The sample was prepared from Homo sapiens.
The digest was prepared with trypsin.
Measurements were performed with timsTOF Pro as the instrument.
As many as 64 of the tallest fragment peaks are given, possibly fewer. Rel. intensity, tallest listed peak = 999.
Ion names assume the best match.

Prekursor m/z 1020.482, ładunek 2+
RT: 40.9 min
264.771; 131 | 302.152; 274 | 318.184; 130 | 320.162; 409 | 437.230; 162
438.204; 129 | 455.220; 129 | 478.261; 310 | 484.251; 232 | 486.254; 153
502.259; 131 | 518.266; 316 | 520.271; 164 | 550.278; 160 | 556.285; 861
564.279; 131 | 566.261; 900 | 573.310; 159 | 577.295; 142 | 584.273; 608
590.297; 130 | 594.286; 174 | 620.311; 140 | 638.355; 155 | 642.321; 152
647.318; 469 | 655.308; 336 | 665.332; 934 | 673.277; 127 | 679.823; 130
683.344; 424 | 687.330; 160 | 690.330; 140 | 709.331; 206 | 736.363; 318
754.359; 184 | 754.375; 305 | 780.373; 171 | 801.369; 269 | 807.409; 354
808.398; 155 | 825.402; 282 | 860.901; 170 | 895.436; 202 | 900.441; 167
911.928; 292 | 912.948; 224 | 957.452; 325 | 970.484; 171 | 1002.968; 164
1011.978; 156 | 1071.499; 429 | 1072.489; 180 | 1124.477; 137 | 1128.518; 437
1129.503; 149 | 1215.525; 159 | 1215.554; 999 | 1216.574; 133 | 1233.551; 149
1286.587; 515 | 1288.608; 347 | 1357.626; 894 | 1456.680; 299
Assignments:
302.152: b3-H2O
320.162: b3
556.285: y5
566.261: b5-H2O
584.273: b5
665.332: b6-H2O
683.344: b6
687.330: y6
736.363: b7-H2O
754.375: b7
801.369: y7
807.409: b8-H2O
825.402: b8
860.901: y18²⁺
900.441: y8
957.452: y9
1011.978: precursor-NH3²⁺
1071.499: y11
1128.518: y12
1215.554: y13
1286.587: y14
1357.626: y15
1456.680: y16
ID: AFTYTVAASGGGGVNMGSHQK
Probability: 99%
Alternative assignments: nothing close
Modified residues: none
Elemental formula: C87H134N26O29S
Intensity explained: 58%
From protein: Gamma-adducin (ADD3, Q9UEY8)
Protein's organism: Homo sapiens
Measured neutral mass: 2038.949 Da
Order not shown by the fragments: A1-T3, Y4-T5, G17-K21